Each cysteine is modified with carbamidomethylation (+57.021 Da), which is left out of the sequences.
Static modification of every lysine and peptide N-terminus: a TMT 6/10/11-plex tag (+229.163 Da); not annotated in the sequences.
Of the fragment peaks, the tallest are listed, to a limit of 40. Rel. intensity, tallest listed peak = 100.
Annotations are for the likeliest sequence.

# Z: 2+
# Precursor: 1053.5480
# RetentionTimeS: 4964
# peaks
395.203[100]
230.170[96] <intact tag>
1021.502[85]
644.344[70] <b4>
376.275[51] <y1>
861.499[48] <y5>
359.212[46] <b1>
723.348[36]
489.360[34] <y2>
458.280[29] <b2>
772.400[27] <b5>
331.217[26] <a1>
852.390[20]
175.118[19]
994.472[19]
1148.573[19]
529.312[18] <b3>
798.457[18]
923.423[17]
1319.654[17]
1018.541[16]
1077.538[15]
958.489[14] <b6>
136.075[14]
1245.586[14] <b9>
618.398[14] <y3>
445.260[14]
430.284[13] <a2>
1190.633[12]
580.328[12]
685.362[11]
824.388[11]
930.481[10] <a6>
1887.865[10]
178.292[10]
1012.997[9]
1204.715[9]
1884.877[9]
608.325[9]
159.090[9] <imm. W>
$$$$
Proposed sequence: EVADQWATDGWELK
Conf.: 0.99
Chemical formula: C90[13C]8H146N20[15N]2O29; Share of listed intensity explained: 50%; Bond coverage: 10 of 13; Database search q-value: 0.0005; Source protein: Calmegin (Clgn, P52194); Neutral mass: 2105.081 Da; Order taken from the database: A7-D9, G10-W11

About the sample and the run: The study's record names Homo sapiens and Mus musculus. The sample: method: TMT isobaric labelling, high pH reversed-phase fractionation, nanoLC-MS/MS DDA; fraction: fraction 10. The digestion used trypsin. Fragmentation mode: HCD.